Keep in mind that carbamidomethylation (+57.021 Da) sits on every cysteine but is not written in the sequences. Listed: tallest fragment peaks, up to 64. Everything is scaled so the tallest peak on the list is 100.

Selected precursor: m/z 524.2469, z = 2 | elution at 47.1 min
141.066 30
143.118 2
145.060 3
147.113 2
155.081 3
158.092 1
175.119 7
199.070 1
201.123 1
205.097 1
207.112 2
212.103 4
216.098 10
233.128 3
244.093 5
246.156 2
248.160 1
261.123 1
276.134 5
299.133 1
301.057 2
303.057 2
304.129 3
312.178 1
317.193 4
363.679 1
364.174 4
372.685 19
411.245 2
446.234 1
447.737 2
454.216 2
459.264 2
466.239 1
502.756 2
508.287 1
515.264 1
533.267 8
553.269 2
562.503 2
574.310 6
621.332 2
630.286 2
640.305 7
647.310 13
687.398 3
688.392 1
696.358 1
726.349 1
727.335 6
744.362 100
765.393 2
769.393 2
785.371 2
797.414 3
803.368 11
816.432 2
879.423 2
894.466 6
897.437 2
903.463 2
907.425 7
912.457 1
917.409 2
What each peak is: b1 = 141.066, y1-NH3 = 158.092, y1 = 175.119, int PN = 212.103, int YP-CO = 233.128, y2 = 246.156, int YP = 261.123, a2 = 276.134, int PNS = 299.133, b2 = 304.129, y3 = 317.193, y7-H2O^2 = 363.679, y7-NH3^2 = 364.174, y7^2 = 372.685, y4 = 446.234, y8^2 = 454.216, y5 = 533.267, y6-NH3 = 630.286, y6 = 647.310, y7-H2O = 726.349, y7-NH3 = 727.335, y7 = 744.362, y8 = 907.425
Possible sequences:
1) (+43.01)-PYPNSEAAR	very strong, 99%
Bond coverage: 8 of 8
Organism: Homo sapiens
Observed mass: 1046.479 Da

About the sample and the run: Source species: Homo sapiens. Experimental condition: strain: NB4; material: cells; medium: RPMI-1640; method: label-free nanoLC-MS/MS, Q Exactive, Top10 HCD. Proteins were cut into peptides with trypsin. The fragmentation method was HCD.